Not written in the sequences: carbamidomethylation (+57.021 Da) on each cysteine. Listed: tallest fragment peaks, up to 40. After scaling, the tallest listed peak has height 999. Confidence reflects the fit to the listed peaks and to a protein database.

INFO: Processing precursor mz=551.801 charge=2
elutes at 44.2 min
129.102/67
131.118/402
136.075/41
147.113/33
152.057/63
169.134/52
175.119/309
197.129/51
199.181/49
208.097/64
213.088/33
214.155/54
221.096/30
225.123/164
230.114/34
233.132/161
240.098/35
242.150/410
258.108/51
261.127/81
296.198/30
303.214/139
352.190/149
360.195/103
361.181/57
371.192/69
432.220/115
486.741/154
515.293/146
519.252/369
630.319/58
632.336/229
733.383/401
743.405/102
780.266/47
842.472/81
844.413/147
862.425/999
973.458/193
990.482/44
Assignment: M(+15.99)LVIDPDKR
Reliability: high, 99%
Molecular formula: C47H83N13O15S; Share of listed intensity explained: 22%; Bonds covered: 6 of 8; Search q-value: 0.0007; Taxon: Homo sapiens; Residues the ladder does not order: M1-L2, P6-D7
Explained peaks: 175.119 -> y_1; 303.214 -> y_2; 515.293 -> y_4; 630.319 -> y_5; 743.405 -> y_6; 842.472 -> y_7; 261.127 -> b_2; 360.195 -> b_3; 197.129 -> b_2-CH4SO; 296.198 -> b_3-CH4SO; 233.132 -> a_2

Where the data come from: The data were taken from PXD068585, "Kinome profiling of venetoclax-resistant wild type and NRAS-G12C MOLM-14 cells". Organism(s): Homo sapiens. Sample details: strain: MOLM-14; material: cells; genotype: NRAS G12C; extract: multiplexed kinase inhibitor bead enrichment. The protein sample was treated with trypsin for digestion. Spectra were acquired by HCD fragmentation; the instrument was Q Exactive HF.